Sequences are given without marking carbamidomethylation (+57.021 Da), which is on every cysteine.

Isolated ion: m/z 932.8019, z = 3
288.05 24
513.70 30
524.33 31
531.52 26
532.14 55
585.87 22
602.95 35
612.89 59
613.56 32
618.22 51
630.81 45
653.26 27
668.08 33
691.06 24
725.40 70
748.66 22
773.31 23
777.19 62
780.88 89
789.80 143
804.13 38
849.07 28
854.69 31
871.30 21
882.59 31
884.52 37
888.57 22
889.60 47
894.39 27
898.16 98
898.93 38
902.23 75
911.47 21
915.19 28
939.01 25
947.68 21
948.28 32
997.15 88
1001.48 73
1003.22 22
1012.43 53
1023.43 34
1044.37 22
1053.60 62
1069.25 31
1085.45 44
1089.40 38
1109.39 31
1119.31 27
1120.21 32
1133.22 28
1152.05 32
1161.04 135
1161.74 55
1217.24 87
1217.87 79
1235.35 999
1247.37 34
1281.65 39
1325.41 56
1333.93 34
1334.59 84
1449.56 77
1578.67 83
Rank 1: AYQISQLDNPIGHDGWVEIEVEGVK
Probability correct: 99%
Formula: C125H190N32O41 | Calculated monoisotopic mass: 2795.3766 Da | Matched intensity: 19% | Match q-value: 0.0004 | Protein: Aspartyl/glutamyl-tRNA(Asn/Gln) amidotransferase subunit B (gatB, A0A2T5IMB8) | Protein's organism: Trichococcus patagoniensis | Order taken from the database: A1-Y2, S5-Q6, D8-N9, P10-W16, V17-E18, E20-K25
Fragment ions: 773.31 (y7), 1001.48 (y9), 882.59 (y16(2+)), 997.15 (y18(2+)), 1053.60 (y19(2+)), 1161.04 (y21(2+)), 1217.24 (y22(2+)), 1281.65 (y23(2+)), 898.16 (b16(2+)), 1012.43 (b18(2+)), 1069.25 (b19(2+)), 884.52 (y8-H2O)

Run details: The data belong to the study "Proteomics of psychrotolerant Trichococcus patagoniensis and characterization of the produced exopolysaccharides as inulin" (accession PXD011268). Taxon: Trichococcus patagoniensis. Sample conditions: strain: DSM 18806T; material: cells; treatment: growth at 30 °C; extract: French press lysate, in-gel tryptic digest; fraction: gel slice b. The digestion used trypsin. Tandem mass spectra were obtained on LTQ Orbitrap by means of CID fragmentation. Fragments were measured at unit resolution, so match them within 0.5 m/z.